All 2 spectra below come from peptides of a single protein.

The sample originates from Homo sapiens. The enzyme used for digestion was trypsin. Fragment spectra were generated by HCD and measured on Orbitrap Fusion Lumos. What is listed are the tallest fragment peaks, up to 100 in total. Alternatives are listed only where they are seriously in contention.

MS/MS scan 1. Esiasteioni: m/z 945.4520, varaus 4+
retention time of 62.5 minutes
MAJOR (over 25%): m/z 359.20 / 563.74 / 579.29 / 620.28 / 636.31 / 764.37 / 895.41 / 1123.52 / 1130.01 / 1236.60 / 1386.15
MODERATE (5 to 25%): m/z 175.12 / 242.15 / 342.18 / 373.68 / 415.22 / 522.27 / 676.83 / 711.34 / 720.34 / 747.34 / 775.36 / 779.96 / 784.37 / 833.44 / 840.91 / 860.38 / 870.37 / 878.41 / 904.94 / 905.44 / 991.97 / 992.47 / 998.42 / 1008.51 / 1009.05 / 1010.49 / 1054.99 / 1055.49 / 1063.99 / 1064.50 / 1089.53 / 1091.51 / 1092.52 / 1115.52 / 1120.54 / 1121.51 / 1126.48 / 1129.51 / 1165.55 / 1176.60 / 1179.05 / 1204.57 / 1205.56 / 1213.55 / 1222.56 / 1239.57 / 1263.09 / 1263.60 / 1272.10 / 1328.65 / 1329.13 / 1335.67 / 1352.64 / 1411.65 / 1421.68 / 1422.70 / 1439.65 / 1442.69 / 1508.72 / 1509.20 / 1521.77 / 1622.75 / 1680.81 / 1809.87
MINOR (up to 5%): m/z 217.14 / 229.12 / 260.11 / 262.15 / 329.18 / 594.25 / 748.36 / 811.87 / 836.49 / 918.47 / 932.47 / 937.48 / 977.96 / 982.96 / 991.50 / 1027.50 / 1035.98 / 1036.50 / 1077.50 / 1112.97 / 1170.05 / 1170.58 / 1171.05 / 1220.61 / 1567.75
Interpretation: MTSHHFEGAQILSQLQC(+71.04)SGMVSVLDLMQGGYPSR
Probability correct: 0.90
Assignments: 175.12 = y1, 229.12 = internal LD, 242.15 = internal QI, 260.11 = internal MQ, 262.15 = y2, 329.18 = internal LSQ, 342.18 = y3-NH3, 359.20 = y3, 373.68 = y7-H2O^2, 415.22 = internal SVLD, 522.27 = y4, 563.74 = b10^2, 579.29 = y5, 594.25 = b5, 620.28 = b11^2, 636.31 = y6, 676.83 = b12^2, 711.34 = b13-H2O^2, 720.34 = b13^2, 747.34 = y7-NH3, 764.37 = y7, 775.36 = b14-H2O^2, 784.37 = b14^2, 840.91 = b15^2, 895.41 = y8, 904.94 = b16^2, 905.44 = b16^2 13C, 982.96 = b17-H2O^2, 991.97 = b17^2, 992.47 = b17^2 13C, 998.42 = b9, 1008.51 = y9, 1054.99 = b19-H2O^2, 1055.49 = b19-NH3^2, 1063.99 = b19^2, 1064.50 = b19^2 13C, 1123.52 = y10, 1126.48 = b10, 1129.51 = b20^2, 1130.01 = b20^2 13C, 1170.05 = b21-H2O^2, 1179.05 = b21^2, 1205.56 = y22-NH3^2, 1213.55 = b22-H2O^2, 1222.56 = b22^2, 1236.60 = y11, 1239.57 = b11, 1263.09 = b23-H2O^2, 1263.60 = b23-NH3^2, 1272.10 = b23^2, 1328.65 = b24^2, 1335.67 = y12, 1352.64 = b12, 1386.15 = b25^2, 1421.68 = b13-H2O, 1422.70 = y13, 1442.69 = b26^2, 1521.77 = y14, 1567.75 = b14, 1680.81 = b15

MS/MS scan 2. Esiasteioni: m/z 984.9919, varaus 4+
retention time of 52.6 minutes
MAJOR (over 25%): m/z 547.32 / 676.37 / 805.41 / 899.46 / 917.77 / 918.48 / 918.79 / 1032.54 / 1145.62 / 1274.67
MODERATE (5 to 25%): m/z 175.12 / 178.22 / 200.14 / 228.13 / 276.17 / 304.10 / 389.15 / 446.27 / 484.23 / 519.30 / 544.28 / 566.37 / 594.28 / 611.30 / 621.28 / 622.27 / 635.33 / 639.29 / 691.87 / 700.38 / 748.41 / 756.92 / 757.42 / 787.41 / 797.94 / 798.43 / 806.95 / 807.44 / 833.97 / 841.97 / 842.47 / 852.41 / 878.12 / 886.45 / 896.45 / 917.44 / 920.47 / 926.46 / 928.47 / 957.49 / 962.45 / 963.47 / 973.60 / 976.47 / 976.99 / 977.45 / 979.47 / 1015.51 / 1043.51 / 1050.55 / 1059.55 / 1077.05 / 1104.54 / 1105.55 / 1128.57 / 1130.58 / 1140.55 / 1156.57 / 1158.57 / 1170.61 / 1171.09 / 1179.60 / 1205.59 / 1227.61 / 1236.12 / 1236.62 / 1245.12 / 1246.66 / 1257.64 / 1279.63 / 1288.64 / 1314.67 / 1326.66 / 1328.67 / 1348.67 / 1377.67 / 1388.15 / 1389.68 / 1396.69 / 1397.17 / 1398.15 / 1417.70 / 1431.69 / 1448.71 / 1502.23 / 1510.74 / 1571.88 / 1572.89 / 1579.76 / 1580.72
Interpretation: QMELHPDKPPILLVAGKDDMEMC(+71.04)ELNLEETGLTR
Probability correct: 0.90
Assignments: 175.12 = y1, 200.14 = internal LN-CO, 228.13 = internal LN, 276.17 = y2, 389.15 = b3, 446.27 = y4, 484.23 = b4-H2O, 547.32 = y5, 611.30 = a5, 621.28 = b5-H2O, 622.27 = b5-NH3, 635.33 = b11-NH3^2, 639.29 = b5, 676.37 = y6, 691.87 = b12-NH3^2, 700.38 = b12^2, 748.41 = b13-NH3^2, 756.92 = b13^2, 757.42 = b13^2 13C, 797.94 = b14-NH3^2, 805.41 = y7, 841.97 = b15^2, 842.47 = b15^2 13C, 962.45 = b8-NH3, 979.47 = b8, 1015.51 = y9-NH3, 1032.54 = y9, 1145.62 = y10, 1170.61 = b21-H2O^2, 1171.09 = b21-NH3^2, 1179.60 = b21^2, 1236.12 = b22-H2O^2, 1236.62 = b22-NH3^2, 1245.12 = b22^2, 1257.64 = y11-NH3, 1274.67 = y11, 1388.15 = b24-NH3^2, 1431.69 = y12-NH3, 1448.71 = y12, 1579.76 = y13

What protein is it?
Unconventional myosin-VI (MYO6, Q9UM54).

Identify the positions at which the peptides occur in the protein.
MTSHHFEGAQILSQLQCSGMVSVLDLMQGGYPSR (675-708), QMELHPDKPPILLVAGKDDMEMCELNLEETGLTR (1214-1247).

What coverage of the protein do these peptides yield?
A total of 68 of 1294 residues (5%).